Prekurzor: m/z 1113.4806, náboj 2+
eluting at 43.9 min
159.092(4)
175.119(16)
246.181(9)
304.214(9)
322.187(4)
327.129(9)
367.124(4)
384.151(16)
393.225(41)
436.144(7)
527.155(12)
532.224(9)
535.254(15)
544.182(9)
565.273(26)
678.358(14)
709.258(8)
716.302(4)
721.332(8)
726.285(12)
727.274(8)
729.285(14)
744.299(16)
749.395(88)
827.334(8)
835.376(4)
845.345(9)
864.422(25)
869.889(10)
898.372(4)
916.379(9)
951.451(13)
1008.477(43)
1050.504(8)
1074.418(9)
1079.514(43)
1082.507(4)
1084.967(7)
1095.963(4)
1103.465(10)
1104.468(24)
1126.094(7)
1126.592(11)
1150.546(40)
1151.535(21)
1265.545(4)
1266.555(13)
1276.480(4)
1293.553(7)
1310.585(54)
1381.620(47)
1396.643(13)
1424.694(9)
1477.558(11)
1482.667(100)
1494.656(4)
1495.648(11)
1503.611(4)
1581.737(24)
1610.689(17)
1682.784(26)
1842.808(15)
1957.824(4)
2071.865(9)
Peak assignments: [(175.119, "y1 +R"), (322.187, "y2 +F"), (393.225, "y3 +A"), (565.273, "y5 +GD"), (678.358, "y6 +I"), (749.395, "y7 +A"), (864.422, "y8 +N[+0.9840]"), (951.451, "y9 +S"), (1008.477, "y10 +G"), (1079.514, "y11 +A"), (1150.546, "y12 +A"), (1310.585, "y13 +C[+57.0215]"), (1381.620, "y14 +A"), (1482.667, "y15 +T"), (1581.737, "y16 +V"), (1682.784, "y17 +T"), (1842.808, "y18 +C[+57.0215]"), (1957.824, "y19 +N[+0.9840]"), (2071.865, "y20 +N"), (1084.967, "y21++ +P"), (384.151, "b4"), (544.182, "b5 +C[+57.0215]"), (744.299, "b7 +TV"), (845.345, "b8 +T"), (916.379, "b9 +A"), (1477.558, "b15"), (1293.553, "y13-NH3"), (367.124, "b4-NH3"), (527.155, "b5-NH3"), (726.285, "b7-H2O"), (727.274, "b7-NH3"), (827.334, "b8-H2O"), (898.372, "b9-H2O"), (716.302, "a7"), (1104.468, "precursor-H2O++"), (327.129, "PNN[+0.9840] internal")]
Putative IDs:
#1 GPNN[+0.9840]C[+57.0215]TVTAC[+57.0215]AAGSN[+0.9840]AIGDAFR - about even, 55%
#2 GPN[+0.9840]NC[+57.0215]TVTAC[+57.0215]AAGSN[+0.9840]AIGDAFR - about even, 40%
The site of the modification is ambiguous.
Neutral mass: 2224.947 Da

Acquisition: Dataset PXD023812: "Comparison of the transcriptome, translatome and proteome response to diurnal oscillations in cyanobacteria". The sample comes from Synechocystis sp. PCC 6803 substr. GT-I. Sample details: strain: PCC 6803 substrain GT-I; material: cells; medium: BG-11; setting: turbidostat photobioreactor, artificial day-night light regime, 7% CO2. Enzymatic digestion was performed using trypsin. MS2 spectra: HCD, acquired on Q Exactive HF.